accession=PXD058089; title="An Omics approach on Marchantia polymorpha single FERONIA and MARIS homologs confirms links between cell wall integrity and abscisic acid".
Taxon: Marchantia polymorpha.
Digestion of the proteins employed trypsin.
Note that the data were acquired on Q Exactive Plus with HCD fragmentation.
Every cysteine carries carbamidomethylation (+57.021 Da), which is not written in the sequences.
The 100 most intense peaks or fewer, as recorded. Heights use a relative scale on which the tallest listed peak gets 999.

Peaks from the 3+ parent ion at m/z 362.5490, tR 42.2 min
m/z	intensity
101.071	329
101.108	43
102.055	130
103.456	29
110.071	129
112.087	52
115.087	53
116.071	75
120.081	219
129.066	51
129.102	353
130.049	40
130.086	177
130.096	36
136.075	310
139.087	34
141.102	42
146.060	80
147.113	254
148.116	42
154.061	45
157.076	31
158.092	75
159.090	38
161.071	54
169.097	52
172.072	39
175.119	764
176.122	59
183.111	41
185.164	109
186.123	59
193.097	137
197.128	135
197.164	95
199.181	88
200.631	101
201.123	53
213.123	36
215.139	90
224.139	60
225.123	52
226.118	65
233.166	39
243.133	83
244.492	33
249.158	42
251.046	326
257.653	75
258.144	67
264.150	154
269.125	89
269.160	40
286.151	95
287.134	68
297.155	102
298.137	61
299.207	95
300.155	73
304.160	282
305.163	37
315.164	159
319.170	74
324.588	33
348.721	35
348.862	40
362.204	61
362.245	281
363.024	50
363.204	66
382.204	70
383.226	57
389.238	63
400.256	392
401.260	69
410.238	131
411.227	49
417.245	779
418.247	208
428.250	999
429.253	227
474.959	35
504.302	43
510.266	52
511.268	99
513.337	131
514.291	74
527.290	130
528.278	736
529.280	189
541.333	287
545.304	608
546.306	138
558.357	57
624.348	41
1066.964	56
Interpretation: KGEIIQLER (prob. 99%)
Mods: none; Molecular formula: C47H84N14O15; Mass error: +1.0 ppm; Matched intensity: 61%; Protein's organism: Marchantia polymorpha; Measured neutral mass: 1084.625 Da
Assigned peaks:
428.250  b4
417.245  y3
175.119  y1
528.278  y4-17
545.304  y4
400.256  a4
101.071  imm. Q
541.333  b5
304.160  y2
429.253  b4 isotope
418.247  y3 isotope
529.280  y4-17 isotope
315.164  b3
264.150  y4-18^2
546.306  y4 isotope
513.337  a5
410.238  b4-18
527.290  y4-18
102.055  imm. E
297.155  b3-18
286.151  y2-18
215.139  int(EI-28)
243.133  int(EI)
158.092  y1-17
300.155  int(GEI)
401.260  a4 isotope
287.134  y2-17
298.137  b3-17
176.122  y1 isotope
186.123  b2
383.226  b7-17^2
225.123  int(EI-18)
112.087  imm. R-17
169.097  b2-17
411.227  b4-17
101.108  a1
305.163  y2 isotope